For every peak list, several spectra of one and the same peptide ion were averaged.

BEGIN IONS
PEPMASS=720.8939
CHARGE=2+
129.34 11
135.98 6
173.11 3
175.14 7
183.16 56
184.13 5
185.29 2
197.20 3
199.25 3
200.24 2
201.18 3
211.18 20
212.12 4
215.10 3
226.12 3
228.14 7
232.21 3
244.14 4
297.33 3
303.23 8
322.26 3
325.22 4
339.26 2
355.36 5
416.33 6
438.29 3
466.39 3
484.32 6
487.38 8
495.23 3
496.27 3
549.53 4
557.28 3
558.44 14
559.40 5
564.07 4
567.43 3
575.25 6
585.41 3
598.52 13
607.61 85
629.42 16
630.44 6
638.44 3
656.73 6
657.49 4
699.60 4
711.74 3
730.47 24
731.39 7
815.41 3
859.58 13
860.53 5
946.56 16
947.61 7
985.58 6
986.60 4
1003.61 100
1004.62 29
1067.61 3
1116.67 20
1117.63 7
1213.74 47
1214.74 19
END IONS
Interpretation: GAVPIGSETAAALAGR
Confidence: very strong
Modifications: none | Theoretical neutral mass: 1439.7732 Da | Share of listed intensity explained: 74%
Labelled peaks:
  175.14 y1
  211.18 b3-NH3
  215.10 y2-NH3
  228.14 b3
  232.21 y2
  297.33 a4
  303.23 y3
  325.22 b4
  416.33 y4
  438.29 b5
  487.38 y5
  495.23 b6
  558.44 y6
  559.40 y6 isotope
  598.52 y13-H2O 2+
  607.61 y13 2+
  629.42 y7
  630.44 y7 isotope
  730.47 y8
  731.39 y8 isotope
  859.58 y9
  860.53 y9 isotope
  946.56 y10
  947.61 y10 isotope
  985.58 y11-H2O
  1003.61 y11
  1004.62 y11 isotope
  1116.67 y12
  1117.63 y12 isotope
  1213.74 y13
  1214.74 y13 isotope

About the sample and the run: organism=Zea mays. The experiment used HCD for fragmentation. Fragment tolerance: 0.5 m/z.